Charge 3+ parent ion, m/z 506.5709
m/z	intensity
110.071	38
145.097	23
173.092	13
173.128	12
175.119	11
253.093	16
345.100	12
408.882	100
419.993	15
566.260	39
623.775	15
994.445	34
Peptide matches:
1. ATVDHGNDEEKFR (0.90)
Mods: none
Elemental formula: C63H96N20O24
Monoisotopic mass: 1516.6906 Da
Precursor mass error: +0.2 ppm
Explained intensity: 58%
Backbone bonds with an ion: 5 of 12
Taxon: Xenopus laevis
Precursor neutral mass: 1516.691 Da
Residues whose order the peaks leave open: A1-T2, G6-F12
Identified fragments:
110.071 → immonium H
145.097 → a2
173.092 → b2
175.119 → y1
253.093 → internal DH
566.260 → y9 2+
623.775 → y10 2+
994.445 → y8

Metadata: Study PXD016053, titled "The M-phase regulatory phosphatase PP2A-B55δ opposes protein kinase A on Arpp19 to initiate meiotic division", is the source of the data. The biological material was derived from Xenopus laevis. Protein digestion was performed with trypsin. MS instrument: Q Exactive Plus.